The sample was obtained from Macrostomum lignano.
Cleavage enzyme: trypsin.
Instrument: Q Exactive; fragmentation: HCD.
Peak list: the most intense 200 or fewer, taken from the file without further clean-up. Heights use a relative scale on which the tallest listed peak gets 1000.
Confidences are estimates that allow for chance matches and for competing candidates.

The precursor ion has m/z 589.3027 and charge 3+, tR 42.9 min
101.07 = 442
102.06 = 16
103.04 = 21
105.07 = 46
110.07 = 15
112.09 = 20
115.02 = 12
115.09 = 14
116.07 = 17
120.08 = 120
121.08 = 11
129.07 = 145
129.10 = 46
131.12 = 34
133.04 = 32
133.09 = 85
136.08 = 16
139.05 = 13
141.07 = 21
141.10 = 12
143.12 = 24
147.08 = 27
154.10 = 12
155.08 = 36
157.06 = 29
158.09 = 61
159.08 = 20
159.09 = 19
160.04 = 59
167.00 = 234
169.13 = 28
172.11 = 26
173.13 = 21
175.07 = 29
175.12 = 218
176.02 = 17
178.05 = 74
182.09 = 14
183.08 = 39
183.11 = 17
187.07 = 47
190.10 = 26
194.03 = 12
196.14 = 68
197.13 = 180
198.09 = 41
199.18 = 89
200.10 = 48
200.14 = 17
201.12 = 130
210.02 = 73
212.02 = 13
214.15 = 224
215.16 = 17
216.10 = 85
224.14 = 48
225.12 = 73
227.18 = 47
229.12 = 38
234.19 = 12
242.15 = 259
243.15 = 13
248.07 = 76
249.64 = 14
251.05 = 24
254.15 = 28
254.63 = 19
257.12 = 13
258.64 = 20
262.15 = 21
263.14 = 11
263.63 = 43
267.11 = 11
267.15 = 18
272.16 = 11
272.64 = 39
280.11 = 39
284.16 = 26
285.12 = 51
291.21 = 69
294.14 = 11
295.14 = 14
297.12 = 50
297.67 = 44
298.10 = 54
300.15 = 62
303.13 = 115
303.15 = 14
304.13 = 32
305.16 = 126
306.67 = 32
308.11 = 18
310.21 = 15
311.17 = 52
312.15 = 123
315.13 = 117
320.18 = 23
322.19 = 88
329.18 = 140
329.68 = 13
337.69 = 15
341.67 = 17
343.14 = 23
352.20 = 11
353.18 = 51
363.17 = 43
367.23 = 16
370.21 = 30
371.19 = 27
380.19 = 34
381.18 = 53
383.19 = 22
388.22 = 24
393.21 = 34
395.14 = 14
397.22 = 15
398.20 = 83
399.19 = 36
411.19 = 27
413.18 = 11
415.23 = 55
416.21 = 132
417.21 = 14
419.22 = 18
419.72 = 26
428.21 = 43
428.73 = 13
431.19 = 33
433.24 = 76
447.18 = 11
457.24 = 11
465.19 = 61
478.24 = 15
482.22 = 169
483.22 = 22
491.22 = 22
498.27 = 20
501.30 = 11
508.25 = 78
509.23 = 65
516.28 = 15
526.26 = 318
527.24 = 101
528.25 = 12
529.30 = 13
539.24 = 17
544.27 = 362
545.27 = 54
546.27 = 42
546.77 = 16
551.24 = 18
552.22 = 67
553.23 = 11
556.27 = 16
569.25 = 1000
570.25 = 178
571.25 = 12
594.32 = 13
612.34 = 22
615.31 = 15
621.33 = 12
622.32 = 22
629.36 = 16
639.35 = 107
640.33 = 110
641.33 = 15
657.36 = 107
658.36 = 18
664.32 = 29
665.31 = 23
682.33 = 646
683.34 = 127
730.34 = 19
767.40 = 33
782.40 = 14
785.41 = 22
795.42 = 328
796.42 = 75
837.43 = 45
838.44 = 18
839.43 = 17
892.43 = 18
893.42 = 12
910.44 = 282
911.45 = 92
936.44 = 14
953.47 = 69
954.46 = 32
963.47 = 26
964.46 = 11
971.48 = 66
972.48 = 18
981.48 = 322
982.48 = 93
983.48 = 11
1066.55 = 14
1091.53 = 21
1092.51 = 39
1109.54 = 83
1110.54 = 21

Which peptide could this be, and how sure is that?
1. QISSQIQADLISC[Carbamidomethyl]FR: 99%

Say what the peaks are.
y1 at 175.12 | y2 at 322.19 | y3 at 482.22 | y4 at 569.25 | y5 at 682.33 | y5^2 at 341.67 | y6 at 795.42 | y7 at 910.44 | y8 at 981.48 | y9 at 1109.54 | b2 at 242.15 | b3 at 329.18 | b4 at 416.21 | b5 at 544.27 | b6 at 657.36 | b7 at 785.41 | b9 at 971.48 | y1-NH3 at 158.09 | y2-NH3 at 305.16 | y3-NH3 at 465.19 | y4-H2O at 551.24 | y4-NH3 at 552.22 | y5-H2O at 664.32 | y5-NH3 at 665.31 | y7-H2O at 892.43 | y7-NH3 at 893.42 | y8-H2O at 963.47 | y9-H2O at 1091.53 | y9-NH3 at 1092.51 | y9-H2O^2 at 546.27 | b2-H2O at 224.14 | b2-NH3 at 225.12 | b3-H2O at 311.17 | b3-NH3 at 312.15 | b4-H2O at 398.20 | b4-NH3 at 399.19 | b5-H2O at 526.26 | b5-NH3 at 527.24 | b6-H2O at 639.35 | b6-NH3 at 640.33 | b7-H2O at 767.40 | b8-NH3 at 839.43 | b9-H2O at 953.47 | b9-NH3 at 954.46 | b10-H2O at 1066.55 | a1 at 101.07 | a2 at 214.15 | a4 at 388.22 | a5 at 516.28 | a6 at 629.36 | internal SS-CO at 147.08 | internal SS-H2O at 157.06 | internal AD-CO at 159.08 | internal QA-CO at 172.11 | internal IS-CO at 173.13 | internal SS at 175.07 | internal IS-H2O at 183.11 | internal AD at 187.07 | internal SQ-H2O at 198.09 | internal LI-CO at 199.18 | internal QA at 200.10 | internal IS at 201.12 | internal SQ at 216.10 | internal LI at 227.18 | internal DL at 229.12 | internal SC[Carbamidomethyl] at 248.07 | internal C[Carbamidomethyl]F-CO at 280.11 | internal SSQ-H2O at 285.12 | internal ADL at 300.15 | internal SSQ at 303.13 | internal C[Carbamidomethyl]F at 308.11 | internal QAD at 315.13 | internal QIQ at 370.21 | internal SC[Carbamidomethyl]F at 395.14 | internal IQAD at 428.21 | internal SQIQ at 457.24 | immonium R-NH3 at 112.09 | immonium F at 120.08 | immonium C(cam) at 133.04 | immonium F+i at 121.08 | a2+i at 215.16 | b2+i at 243.15 | b4+i at 417.21 | y3+i at 483.22 | b5-NH3+i at 528.25 | b5+i at 545.27 | y9-H2O^2+i at 546.77 | y4-NH3+i at 553.23 | y4+i at 570.25 | y4+2i at 571.25 | b6-NH3+i at 641.33 | b6+i at 658.36 | y5+i at 683.34 | y6+i at 796.42 | y7+i at 911.45 | b9+i at 972.48 | y8+i at 982.48 | y9+i at 1110.54

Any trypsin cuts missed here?
There are none.

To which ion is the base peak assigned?
m/z 569.25 is y4: the last 4 residues (SCFR), charge 1+.

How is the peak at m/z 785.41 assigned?
m/z 785.41, ion b7, the first 7 residues (QISSQIQ), charge 1+.